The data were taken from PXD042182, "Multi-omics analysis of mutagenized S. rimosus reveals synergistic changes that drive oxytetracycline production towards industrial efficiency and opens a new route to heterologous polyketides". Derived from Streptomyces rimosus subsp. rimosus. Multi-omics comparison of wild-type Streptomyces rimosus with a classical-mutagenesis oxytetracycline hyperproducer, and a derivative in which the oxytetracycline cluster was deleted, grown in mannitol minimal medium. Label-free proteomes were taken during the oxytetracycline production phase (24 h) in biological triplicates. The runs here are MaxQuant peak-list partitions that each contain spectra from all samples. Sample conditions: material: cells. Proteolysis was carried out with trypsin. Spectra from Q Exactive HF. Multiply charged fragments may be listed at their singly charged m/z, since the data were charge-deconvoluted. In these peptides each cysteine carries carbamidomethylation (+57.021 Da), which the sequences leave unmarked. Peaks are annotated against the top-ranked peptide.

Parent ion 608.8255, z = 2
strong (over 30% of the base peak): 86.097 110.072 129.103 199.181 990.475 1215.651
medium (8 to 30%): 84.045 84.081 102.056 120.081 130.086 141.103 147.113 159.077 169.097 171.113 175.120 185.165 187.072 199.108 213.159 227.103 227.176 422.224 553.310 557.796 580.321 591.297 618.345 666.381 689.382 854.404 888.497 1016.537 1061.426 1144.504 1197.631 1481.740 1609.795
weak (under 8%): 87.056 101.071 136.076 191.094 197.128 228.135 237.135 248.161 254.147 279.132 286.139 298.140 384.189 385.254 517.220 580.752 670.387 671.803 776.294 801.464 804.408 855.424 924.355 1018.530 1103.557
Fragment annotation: y1 +K (147.11) | y4 +STS (422.22) | y6 +PV (618.35) | y7 +A (689.38) | y8 +D (804.41) | y10 +GE (990.48) | y11 +L (1103.56) | b2 +LL (227.18) | y1-H2O (129.10) | y1-NH3 (130.09) | a2 (199.18) | imm E-H2O (84.05) | imm K-NH3 (84.08) | imm L/I (86.10) | imm E (102.06)
Likeliest peptide: LLGEDAPVSTSK - very high
Explained intensity: 39%; Bond coverage: 7 of 11; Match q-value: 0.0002; Residues the ladder does not order: G3-E4, P7-V8, S9-S11